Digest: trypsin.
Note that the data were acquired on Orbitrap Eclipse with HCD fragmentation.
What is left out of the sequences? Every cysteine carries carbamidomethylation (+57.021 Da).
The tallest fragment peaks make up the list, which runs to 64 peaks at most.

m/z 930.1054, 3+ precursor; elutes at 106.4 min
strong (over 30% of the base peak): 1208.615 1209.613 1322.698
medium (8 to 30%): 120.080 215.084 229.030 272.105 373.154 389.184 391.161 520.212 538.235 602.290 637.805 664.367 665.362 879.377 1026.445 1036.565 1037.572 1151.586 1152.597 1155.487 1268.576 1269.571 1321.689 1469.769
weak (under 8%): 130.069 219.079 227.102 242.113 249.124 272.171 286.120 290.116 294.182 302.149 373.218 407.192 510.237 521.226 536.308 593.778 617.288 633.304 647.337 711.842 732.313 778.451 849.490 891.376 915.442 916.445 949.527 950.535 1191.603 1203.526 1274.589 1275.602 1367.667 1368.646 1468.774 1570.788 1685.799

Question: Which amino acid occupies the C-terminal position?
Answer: Arginine (R).

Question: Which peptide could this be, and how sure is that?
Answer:
1) DPQELLHNQQAFVIEFFDEDTPR: 0.90

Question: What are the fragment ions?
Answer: 120.080 imm F; 272.171 y2; 373.218 y3; 593.778 b10-NH3++; 602.290 b10++; 617.288 y5; 637.805 b11++; 732.313 y6; 879.377 y7; 1026.445 y8; 1155.487 y9; 1268.576 y10; 1269.571 y10 M+1; 1274.589 b11; 1275.602 b11 M+1; 1367.667 y11